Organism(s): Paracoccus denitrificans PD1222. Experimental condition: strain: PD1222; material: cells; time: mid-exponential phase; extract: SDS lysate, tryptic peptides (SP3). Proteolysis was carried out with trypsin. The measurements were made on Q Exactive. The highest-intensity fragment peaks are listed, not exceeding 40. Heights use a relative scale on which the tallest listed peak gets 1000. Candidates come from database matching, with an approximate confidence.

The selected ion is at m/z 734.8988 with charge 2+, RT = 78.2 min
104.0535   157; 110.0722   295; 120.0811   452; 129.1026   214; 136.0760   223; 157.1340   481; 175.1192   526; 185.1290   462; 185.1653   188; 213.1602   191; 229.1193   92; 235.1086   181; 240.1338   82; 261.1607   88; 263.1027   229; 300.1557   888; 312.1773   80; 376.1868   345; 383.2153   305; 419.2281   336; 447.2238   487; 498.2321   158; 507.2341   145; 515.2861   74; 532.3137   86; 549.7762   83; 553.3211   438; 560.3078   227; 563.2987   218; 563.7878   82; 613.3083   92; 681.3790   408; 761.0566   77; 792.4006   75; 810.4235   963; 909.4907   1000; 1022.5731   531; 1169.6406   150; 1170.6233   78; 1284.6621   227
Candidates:
1. ALDFLVEQGLAHR - near certain, 99%
PTMs: none
Formula: C66H105N19O19
Explained intensity: 85%
Bonds covered: 10 of 12
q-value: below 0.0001
Organism: Paracoccus denitrificans
Peak labels: {"909.4907": "y8", "810.4235": "y7", "300.1557": "b3", "1022.5731": "y9", "175.1192": "y1", "447.2238": "b4", "157.1340": "a2", "185.1290": "b2", "120.0811": "Imm-F", "553.3211": "y5", "681.3790": "y6", "376.1868": "int. LDF", "419.2281": "a4", "383.2153": "y3", "110.0722": "Imm-H", "263.1027": "int. DF", "560.3078": "b5", "1284.6621": "y11", "213.1602": "int. LV", "185.1653": "int. LV-CO", "235.1086": "int. DF-CO", "1169.6406": "y10", "229.1193": "int. LD", "261.1607": "int. FL", "532.3137": "a5", "312.1773": "y2"}